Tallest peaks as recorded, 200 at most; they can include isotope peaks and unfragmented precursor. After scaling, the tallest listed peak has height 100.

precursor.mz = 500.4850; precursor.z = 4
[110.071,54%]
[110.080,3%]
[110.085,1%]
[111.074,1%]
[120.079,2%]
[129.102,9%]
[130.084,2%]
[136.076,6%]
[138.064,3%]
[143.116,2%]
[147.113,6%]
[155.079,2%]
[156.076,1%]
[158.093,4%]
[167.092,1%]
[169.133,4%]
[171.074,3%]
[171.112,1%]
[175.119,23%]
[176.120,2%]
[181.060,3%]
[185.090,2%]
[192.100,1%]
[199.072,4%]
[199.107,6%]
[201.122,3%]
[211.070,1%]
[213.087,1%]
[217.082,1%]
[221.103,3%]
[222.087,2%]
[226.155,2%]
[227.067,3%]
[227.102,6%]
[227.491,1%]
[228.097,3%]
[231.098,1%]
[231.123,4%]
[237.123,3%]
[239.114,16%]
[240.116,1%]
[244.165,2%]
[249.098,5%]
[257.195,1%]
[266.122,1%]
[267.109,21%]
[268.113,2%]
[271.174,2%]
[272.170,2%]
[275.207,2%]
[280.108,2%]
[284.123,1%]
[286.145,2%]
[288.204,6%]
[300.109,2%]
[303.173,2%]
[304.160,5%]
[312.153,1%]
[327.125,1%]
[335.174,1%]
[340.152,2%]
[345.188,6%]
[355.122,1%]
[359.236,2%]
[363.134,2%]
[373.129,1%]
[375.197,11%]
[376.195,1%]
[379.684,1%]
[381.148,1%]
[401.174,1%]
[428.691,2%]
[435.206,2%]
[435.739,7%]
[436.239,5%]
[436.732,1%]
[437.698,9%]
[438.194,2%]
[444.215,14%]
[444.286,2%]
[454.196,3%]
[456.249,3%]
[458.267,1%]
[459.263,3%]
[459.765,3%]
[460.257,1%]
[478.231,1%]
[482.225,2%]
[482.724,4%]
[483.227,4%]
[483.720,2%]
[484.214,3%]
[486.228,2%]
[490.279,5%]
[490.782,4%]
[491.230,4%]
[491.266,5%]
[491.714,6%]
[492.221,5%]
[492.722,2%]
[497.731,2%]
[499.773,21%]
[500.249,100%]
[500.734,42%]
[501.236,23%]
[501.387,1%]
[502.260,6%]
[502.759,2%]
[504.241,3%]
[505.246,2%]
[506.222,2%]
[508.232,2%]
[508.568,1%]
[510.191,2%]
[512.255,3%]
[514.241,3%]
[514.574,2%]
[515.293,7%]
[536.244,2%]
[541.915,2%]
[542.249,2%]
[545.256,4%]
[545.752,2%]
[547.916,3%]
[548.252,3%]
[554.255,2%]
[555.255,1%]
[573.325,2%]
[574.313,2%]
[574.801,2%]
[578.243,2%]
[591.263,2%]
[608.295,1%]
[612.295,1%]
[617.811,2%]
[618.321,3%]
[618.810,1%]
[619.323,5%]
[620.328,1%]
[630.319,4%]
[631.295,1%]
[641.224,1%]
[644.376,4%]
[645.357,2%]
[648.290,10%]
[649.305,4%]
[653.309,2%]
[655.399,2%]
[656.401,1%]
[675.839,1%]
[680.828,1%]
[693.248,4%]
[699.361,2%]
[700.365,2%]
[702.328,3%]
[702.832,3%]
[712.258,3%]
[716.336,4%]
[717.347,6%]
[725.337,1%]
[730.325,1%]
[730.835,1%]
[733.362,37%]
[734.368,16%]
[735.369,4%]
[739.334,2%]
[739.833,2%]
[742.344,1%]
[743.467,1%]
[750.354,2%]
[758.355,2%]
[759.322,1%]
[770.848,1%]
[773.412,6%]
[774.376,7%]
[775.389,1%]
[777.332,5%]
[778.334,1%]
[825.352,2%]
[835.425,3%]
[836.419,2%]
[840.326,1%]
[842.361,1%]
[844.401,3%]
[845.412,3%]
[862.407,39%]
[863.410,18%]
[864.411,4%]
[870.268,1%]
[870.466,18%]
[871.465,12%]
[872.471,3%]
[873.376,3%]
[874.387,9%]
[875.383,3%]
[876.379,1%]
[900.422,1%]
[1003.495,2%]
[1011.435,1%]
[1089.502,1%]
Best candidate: EDITHTYKHPEGSEAER
P(correct): 99%
Modifications: none | Molecular formula: C84H127N25O32 | Cleavages seen: 12 of 16 | Protein match: Protein-glutamine gamma-glutamyltransferase K (TGM1, F1MBB7) | Protein's organism: Bos taurus | Order taken from the database: E1-I3, T6-K8
Peak annotations:
* 175.12 = y1
* 304.16 = y2
* 375.20 = y3
* 504.24 = y4
* 591.26 = y5
* 648.29 = y6
* 777.33 = y7
* 874.39 = y8
* 437.70 = y8 2+
* 1011.44 = y9
* 506.22 = y9 2+
* 702.33 = y12 2+
* 770.85 = y13 2+
* 514.24 = y13 3+
* 547.92 = y14 3+
* 158.09 = y1-NH3
* 286.15 = y2-H2O
* 486.23 = y4-H2O
* 759.32 = y7-H2O
* 428.69 = y8-H2O 2+
* 227.07 = b2-H2O
* 340.15 = b3-H2O
* 578.24 = b5-H2O
* 842.36 = b7-H2O
* 554.26 = b9-H2O 2+
* 739.33 = b13-H2O 2+
* 217.08 = a2
* 284.12 = int. PEG
* 110.07 = immonium H
* 136.08 = immonium Y
* 111.07 = immonium H isotope
* 176.12 = y1 isotope
* 505.25 = y4 isotope
* 514.57 = y13 3+ isotope
* 548.25 = y14 3+ isotope
* 702.83 = y12 2+ isotope
* 739.83 = b13-H2O 2+ isotope
* 778.33 = y7 isotope
Another precursor seems to contribute: HENEMALR/2 at m/z 500.23, with b2 267.11, y2 288.20, y3 359.24, b3 381.15, y4 490.28, b4 510.19, y5 619.32, y6 733.36, b7 825.35, y7 862.41

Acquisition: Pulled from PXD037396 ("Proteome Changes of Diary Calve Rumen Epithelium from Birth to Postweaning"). Sample source (organism): Bos taurus. Recorded for this sample: strain: Holstein; material: rumen epithelium. Peptides were produced with trypsin as the protease. Spectra from Q Exactive HF, fragmentation method HCD.